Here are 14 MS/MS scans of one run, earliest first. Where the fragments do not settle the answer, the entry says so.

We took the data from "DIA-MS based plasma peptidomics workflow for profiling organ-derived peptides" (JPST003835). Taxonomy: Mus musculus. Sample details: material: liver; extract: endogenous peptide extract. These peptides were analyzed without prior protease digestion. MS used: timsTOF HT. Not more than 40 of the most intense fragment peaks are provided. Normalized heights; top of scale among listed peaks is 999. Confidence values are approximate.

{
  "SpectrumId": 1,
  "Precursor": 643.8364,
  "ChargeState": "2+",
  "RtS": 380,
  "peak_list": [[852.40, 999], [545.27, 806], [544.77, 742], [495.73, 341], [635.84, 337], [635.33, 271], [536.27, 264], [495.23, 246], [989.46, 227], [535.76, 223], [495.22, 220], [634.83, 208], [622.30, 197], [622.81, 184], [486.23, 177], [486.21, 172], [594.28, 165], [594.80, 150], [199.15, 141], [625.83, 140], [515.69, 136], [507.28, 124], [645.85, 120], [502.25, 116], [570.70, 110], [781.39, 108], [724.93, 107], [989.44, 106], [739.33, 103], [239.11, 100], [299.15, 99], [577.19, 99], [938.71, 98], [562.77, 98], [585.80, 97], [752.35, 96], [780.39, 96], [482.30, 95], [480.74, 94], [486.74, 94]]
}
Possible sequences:
#1 VVVHTEDGTTTK [highly likely, 90%]
Calculated monoisotopic mass: 1285.6514 Da; Mass error: +5.3 ppm; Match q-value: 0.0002; Protein: ATP synthase F(1) complex subunit delta, mitochondrial (Atp5f1d, Q9D3D9); Organism: Mus musculus
Annotated peaks: 199.15 b2 | 486.23 y9-18^2 | 495.23 y9^2 | 507.28 y5 | 535.76 y10-18^2 | 544.77 y10^2 | 545.27 y10^2 13C | 622.30 y6 | 634.83 precursor-18^2 | 635.33 precursor-17^2 | 635.84 precursor-17^2 13C | 780.39 b7 | 852.40 y8 | 989.46 y9

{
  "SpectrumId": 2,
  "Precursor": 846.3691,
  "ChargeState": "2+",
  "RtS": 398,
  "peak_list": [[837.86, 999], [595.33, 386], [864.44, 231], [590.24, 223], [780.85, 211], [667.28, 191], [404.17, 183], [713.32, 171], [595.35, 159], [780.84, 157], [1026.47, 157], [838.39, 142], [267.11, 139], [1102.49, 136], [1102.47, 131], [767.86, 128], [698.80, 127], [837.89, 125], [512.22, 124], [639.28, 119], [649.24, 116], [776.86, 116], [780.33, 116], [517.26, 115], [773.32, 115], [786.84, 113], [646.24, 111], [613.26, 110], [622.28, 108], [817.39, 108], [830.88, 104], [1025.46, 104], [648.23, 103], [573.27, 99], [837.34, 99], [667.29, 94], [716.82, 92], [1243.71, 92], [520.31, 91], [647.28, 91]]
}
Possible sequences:
#1 (ac)-SHHWGYSKHNGPEN [almost certain, 99%]
Calculated monoisotopic mass: 1690.7237 Da; Mass error: -0.0 ppm; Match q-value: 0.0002
Annotated peaks: 267.11 b2 | 404.17 b3 | 512.22 y5-18 | 590.24 b4 | 667.28 y6 | 667.29 b11^2 | 713.32 y12^2 | 773.32 y13-17^2 | 780.33 b13^2 | 780.84 b13^2 13C | 837.86 precursor-17^2 | 1025.46 b8 | 1102.49 y10

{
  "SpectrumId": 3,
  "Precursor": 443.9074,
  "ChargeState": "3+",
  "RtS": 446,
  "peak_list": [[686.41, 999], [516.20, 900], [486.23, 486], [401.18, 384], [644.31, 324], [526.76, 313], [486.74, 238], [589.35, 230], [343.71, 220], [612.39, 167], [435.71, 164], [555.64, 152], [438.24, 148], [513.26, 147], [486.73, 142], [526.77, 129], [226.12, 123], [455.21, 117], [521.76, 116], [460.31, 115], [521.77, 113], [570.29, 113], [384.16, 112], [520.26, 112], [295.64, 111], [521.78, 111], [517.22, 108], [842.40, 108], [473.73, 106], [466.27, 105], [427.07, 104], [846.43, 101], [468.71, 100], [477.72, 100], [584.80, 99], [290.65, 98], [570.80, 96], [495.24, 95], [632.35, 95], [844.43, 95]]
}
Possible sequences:
#1 REDDKPETVIK [almost certain, 99%]
Calculated monoisotopic mass: 1328.6936 Da; Mass error: +5.1 ppm; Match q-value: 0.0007; Protein: GTP:AMP phosphotransferase AK3, mitochondrial (Ak3, Q9WTP7); Organism: Mus musculus
Annotated peaks: 343.71 y6^2 | 384.16 b3-17 | 401.18 b3 | 435.71 b7^2 | 460.31 y4 | 486.23 b8^2 | 516.20 b4 | 526.76 b9-18^2 | 589.35 y5 | 644.31 b5 | 686.41 y6

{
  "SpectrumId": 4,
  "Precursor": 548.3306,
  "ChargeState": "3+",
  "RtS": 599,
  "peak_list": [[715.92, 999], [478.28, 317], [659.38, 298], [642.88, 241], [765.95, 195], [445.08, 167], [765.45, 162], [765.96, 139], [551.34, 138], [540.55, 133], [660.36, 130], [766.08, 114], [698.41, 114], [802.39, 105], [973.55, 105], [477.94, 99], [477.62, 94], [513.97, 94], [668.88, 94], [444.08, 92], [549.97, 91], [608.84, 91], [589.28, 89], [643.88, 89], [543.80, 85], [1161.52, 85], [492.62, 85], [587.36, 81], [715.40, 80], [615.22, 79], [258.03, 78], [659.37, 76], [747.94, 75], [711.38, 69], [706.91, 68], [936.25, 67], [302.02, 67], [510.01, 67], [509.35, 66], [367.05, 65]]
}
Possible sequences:
#1 LVITDKEKAEKLKQ [highly likely, 90%]
Calculated monoisotopic mass: 1641.9665 Da; Mass error: +2.1 ppm; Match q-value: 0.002; Protein: Large ribosomal subunit protein eL38 (Rpl38, Q9JJI8); Organism: Mus musculus
Annotated peaks: 478.28 y8-18^2 | 551.34 y9^2 | 608.84 y10^2 | 659.37 y11^2 | 698.41 y6-18 | 706.91 y12-18^2 | 715.92 y12^2 | 765.45 y13^2 | 765.95 y13^2 13C | 973.55 y8

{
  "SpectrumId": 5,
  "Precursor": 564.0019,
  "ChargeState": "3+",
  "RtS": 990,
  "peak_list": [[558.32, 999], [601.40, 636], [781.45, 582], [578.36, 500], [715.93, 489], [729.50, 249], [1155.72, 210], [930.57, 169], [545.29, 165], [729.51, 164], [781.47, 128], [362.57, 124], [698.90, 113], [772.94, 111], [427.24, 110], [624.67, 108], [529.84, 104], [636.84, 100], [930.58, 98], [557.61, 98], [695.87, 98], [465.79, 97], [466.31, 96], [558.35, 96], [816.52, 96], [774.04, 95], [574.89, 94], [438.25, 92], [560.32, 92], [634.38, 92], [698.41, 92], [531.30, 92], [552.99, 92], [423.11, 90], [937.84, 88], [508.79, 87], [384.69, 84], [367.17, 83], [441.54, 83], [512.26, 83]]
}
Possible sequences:
#1 KMFQPKNSKSLLLR [almost certain, 99%]
Calculated monoisotopic mass: 1688.9760 Da; Mass error: +4.7 ppm; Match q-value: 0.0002; Protein: Methylmalonyl-CoA mutase, mitochondrial (Mmut, P16332); Organism: Mus musculus
Annotated peaks: 465.79 y8^2 | 529.84 y9^2 | 545.29 b9^2 | 558.32 precursor-17^3 | 578.36 y10^2 | 601.40 y5 | 636.84 b11-17^2 | 715.93 y12^2 | 729.50 y6 | 772.94 y13-17^2 | 781.45 y13^2 | 816.52 y7 | 930.58 y8 | 1155.72 y10

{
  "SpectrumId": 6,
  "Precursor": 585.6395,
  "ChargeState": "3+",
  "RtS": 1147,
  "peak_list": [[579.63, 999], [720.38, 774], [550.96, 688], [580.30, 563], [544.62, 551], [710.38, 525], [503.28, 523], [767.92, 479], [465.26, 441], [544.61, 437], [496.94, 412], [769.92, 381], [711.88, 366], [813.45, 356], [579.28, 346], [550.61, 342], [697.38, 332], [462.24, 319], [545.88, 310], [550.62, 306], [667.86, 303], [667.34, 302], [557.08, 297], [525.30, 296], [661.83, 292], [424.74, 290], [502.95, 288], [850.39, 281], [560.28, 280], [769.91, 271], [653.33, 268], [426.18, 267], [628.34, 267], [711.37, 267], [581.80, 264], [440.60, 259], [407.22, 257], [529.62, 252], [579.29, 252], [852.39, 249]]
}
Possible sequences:
#1 ESVGKGAVHDVKDVLDS [highly likely, 90%]
Calculated monoisotopic mass: 1753.8846 Da; Mass error: +6.8 ppm; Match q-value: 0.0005; Protein: Dermcidin (DCD, P81605); Organism: Homo sapiens
Annotated peaks: 579.63 precursor-18^3 | 653.33 b13-17^2 | 661.83 b13^2 | 710.38 b8-18 | 711.37 b14^2 | 711.88 y14-17^2 | 720.38 y14^2 | 767.92 b15^2 | 769.91 y15^2

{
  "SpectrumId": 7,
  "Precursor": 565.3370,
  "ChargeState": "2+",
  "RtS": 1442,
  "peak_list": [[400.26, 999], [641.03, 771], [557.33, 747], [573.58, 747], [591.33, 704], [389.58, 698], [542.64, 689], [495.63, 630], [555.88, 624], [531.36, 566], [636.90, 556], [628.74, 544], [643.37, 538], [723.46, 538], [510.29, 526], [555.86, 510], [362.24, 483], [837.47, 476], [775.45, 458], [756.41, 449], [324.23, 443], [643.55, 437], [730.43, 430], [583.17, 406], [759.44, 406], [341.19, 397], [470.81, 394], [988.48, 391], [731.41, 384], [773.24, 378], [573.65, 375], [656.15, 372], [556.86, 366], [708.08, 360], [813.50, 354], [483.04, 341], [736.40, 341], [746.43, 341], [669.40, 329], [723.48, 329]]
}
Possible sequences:
#1 KDYPLIPVGK [about even, 60%]
#2 something else [about even, 40%]
Annotated peaks: 362.24 y7^2 | 400.26 y4 | 723.48 y7 | 730.43 b6

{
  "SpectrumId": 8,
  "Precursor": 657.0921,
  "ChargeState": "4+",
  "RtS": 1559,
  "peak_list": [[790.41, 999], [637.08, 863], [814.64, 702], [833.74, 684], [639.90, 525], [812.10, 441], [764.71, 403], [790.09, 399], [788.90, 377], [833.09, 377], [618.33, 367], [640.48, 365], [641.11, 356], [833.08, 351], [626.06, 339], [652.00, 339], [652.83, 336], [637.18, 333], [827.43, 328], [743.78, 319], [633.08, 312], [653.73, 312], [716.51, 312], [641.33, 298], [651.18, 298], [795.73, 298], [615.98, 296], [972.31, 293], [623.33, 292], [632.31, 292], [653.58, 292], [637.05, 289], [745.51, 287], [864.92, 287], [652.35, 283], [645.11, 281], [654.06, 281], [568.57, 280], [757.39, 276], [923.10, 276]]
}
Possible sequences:
#1 KEWLRSPDNPM(ox)NQRALPFNAPK [about even, 60%]
#2 something else [about even, 40%]
Annotated peaks: 652.83 precursor-17^4 | 833.09 y21^3 | 864.92 y15^2

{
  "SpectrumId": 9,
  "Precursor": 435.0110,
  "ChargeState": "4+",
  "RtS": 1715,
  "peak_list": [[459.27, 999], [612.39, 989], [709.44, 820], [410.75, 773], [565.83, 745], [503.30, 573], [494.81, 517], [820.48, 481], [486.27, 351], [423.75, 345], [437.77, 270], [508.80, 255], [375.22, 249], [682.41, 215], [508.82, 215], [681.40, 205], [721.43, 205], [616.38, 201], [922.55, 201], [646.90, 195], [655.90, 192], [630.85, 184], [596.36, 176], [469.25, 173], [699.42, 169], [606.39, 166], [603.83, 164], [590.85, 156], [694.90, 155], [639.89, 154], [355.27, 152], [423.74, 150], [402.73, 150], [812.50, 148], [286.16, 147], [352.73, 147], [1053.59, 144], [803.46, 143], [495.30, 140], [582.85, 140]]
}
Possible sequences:
#1 AHKLRVDPVNFKLLS [highly likely, 90%]
Calculated monoisotopic mass: 1736.0097 Da; Mass error: +3.0 ppm; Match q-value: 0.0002
Annotated peaks: 410.75 b7^2 | 459.27 b8^2 | 503.30 int(NFKL) | 508.80 b9^2 | 565.83 b10^2 | 606.39 b5 | 630.85 b11-17^2 | 694.90 b12-17^2 | 721.43 y6 | 803.46 b7-17 | 820.48 b7

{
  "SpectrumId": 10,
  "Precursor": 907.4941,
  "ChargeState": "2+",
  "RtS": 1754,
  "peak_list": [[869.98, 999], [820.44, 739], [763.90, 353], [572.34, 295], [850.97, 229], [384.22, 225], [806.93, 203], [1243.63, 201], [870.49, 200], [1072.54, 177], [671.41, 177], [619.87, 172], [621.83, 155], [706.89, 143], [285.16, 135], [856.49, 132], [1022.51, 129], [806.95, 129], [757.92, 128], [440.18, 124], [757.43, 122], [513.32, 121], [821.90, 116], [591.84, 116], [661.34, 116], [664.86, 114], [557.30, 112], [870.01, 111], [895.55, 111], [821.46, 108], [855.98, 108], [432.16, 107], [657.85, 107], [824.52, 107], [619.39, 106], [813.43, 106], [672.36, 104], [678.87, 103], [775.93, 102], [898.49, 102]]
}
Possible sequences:
#1 (ac)-ASSDTQGKRVAVIGGGLVG [highly likely, 90%]
Calculated monoisotopic mass: 1812.9694 Da; Mass error: +2.4 ppm; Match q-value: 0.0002; Protein: Kynurenine 3-monooxygenase (Kmo, Q91WN4); Organism: Mus musculus
Annotated peaks: 285.16 int(IGGG) | 572.34 y7 | 621.83 b12^2 | 671.41 y8 | 706.89 b14^2 | 763.90 b16^2 | 820.44 b17^2 | 850.97 y18^2 | 869.98 b18^2 | 898.49 precursor-18^2 | 1072.54 b10

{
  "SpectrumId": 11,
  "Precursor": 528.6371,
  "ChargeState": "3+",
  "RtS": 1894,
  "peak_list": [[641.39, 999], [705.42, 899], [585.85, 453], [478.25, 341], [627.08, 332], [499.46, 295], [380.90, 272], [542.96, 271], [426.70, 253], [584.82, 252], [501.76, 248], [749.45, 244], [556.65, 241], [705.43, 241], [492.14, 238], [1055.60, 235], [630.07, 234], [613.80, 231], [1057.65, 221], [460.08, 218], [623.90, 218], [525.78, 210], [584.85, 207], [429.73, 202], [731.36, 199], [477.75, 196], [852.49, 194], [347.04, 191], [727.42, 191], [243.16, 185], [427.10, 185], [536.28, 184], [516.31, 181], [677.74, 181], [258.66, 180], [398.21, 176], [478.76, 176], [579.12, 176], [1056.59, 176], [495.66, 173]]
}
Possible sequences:
#1 SSGALLPKPQM(ox)RGLL [highly likely, 90%]
Calculated monoisotopic mass: 1582.8865 Da; Mass error: +1.9 ppm; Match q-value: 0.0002; Protein: Cytochrome c oxidase subunit 6C (Cox6c, Q9CPQ1); Organism: Mus musculus
Annotated peaks: 398.21 b5-18 | 584.85 y10^2 | 641.39 y11^2 | 705.42 y13^2 | 1055.60 y9

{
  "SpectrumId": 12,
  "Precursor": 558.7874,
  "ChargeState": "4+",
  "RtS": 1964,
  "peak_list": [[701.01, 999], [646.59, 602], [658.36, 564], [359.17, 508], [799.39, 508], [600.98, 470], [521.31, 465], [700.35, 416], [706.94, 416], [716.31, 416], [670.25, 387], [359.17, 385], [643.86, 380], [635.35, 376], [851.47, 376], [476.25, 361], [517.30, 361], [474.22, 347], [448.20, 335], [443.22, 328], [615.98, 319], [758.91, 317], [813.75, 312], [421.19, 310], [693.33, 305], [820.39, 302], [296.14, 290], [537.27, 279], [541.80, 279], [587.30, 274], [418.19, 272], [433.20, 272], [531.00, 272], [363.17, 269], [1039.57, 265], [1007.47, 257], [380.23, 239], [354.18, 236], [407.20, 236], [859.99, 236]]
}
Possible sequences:
#1 ASHHPADFTPAVHASLDKFLA [less likely, 30%]
#2 ASHHPADFTPAVHASLDKFIA [less likely, 30%]
#3 something else [about even, 40%]
Annotated peaks for the leading candidate: 296.14 b3 | 433.20 b4 | 541.80 y10-18^2 | 716.31 b7 | 758.91 y14^2 | 820.39 b16^2

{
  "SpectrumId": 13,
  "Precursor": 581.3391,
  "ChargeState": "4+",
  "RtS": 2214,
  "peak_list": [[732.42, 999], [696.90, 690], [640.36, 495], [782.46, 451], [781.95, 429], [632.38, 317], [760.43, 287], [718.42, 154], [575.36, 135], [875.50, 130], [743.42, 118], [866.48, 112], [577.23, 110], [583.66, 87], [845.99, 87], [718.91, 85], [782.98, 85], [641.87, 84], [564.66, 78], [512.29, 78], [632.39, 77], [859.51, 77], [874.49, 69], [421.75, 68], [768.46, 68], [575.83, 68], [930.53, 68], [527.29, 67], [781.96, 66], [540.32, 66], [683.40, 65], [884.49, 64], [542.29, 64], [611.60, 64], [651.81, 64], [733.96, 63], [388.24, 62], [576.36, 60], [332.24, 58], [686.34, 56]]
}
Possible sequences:
#1 ALPRGSRVEIEAIAVQGPFIKA [highly likely, 90%]
Calculated monoisotopic mass: 2321.3219 Da; Mass error: +2.3 ppm; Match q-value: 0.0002; Protein: 2-iminobutanoate/2-iminopropanoate deaminase (Rida, P52760); Organism: Mus musculus
Annotated peaks: 421.75 y8-17^2 | 540.32 b10^2 | 575.36 y5 | 632.38 y6 | 640.36 b12^2 | 696.90 b13^2 | 732.42 b14^2 | 743.42 y14^2 | 760.43 y7 | 781.95 b15^2 | 782.46 b15^2 13C | 845.99 b16^2 | 859.51 y8 | 874.49 b17^2 | 930.53 y9

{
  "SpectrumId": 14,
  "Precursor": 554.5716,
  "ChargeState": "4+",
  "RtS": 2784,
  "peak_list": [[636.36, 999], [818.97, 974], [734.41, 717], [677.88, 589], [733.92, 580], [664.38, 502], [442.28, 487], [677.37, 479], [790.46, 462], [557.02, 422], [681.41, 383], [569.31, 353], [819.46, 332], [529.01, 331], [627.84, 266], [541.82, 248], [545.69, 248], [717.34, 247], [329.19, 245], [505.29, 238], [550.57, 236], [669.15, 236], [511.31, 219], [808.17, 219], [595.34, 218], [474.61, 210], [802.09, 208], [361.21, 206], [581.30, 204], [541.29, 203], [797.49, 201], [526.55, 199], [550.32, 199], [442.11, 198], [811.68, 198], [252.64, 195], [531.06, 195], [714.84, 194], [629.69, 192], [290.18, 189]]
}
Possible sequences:
#1 (ac)-MNLTRAGARLQVLLGHLGRP [highly likely, 90%]
Calculated monoisotopic mass: 2214.2532 Da; Mass error: +1.9 ppm; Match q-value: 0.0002; Protein: Phytanoyl-CoA dioxygenase, peroxisomal (Phyh, O35386); Organism: Mus musculus
Annotated peaks: 290.18 y5^2 | 329.19 y3 | 442.28 y4 | 511.31 y19^4 | 550.32 precursor-17^4 | 550.57 precursor-17^4 13C | 627.84 b11^2 | 629.69 b17^3 | 636.36 y6 | 677.37 b12^2 | 677.88 b12^2 13C | 681.41 y19^3 | 733.92 b13^2 | 734.41 b13^2 13C | 790.46 b14^2 | 818.97 b15^2